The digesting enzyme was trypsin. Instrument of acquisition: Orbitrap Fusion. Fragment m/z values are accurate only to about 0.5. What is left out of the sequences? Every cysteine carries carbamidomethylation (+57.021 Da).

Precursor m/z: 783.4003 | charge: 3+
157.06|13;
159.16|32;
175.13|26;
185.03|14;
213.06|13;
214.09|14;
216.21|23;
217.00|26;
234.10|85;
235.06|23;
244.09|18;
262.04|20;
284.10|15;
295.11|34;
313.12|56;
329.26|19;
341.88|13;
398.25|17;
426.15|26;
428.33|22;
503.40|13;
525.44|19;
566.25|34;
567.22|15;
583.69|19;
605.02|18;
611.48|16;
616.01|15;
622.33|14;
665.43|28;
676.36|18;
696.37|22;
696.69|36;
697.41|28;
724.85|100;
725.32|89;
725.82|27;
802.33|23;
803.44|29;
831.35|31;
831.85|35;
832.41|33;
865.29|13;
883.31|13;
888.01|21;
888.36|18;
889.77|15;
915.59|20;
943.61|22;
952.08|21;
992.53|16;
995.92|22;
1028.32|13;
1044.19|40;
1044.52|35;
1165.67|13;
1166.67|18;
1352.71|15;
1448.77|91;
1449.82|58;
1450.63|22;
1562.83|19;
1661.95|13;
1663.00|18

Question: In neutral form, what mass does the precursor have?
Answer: Neutral mass = 3 × (m/z − 1.00728) = 2347.179 Da.

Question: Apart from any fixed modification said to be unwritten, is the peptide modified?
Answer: None.

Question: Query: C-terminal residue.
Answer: R, that is, arginine.

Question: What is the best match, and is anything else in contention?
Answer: NFPSQIVNPGESYLHVMLFR
Estimated probability: 99%

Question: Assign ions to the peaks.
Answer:
157.06 → y1-H2O
175.13 → y1
234.10 → a2
244.09 → b2-H2O
262.04 → b2
566.25 → y4
567.22 → y4 iso1
665.43 → y5
676.36 → y11(2+)
696.69 → y18(3+)
724.85 → y12(2+)
802.33 → y6
831.85 → y14(2+)
888.01 → y15(2+)
915.59 → y7
952.08 → y16(2+)
995.92 → y17(2+)
1044.19 → y18(2+)
1165.67 → y9
1448.77 → y12
1449.82 → y12 iso1
1562.83 → y13
1661.95 → y14

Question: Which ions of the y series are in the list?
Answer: y1, y4, y5, y6, y7, y9, y11, y12, y13, y14, y15, y16, y17 and y18.

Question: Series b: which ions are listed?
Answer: b2.

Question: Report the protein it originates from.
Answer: Aldose 1-epimerase (T23J7.130, Q9STT3), residues 335 to 354; the same sequence is also encoded elsewhere (other genes: 3).

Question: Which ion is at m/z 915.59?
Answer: mz=915.59; ion=y7; description=the last 7 residues (LHVMLFR), charge 1+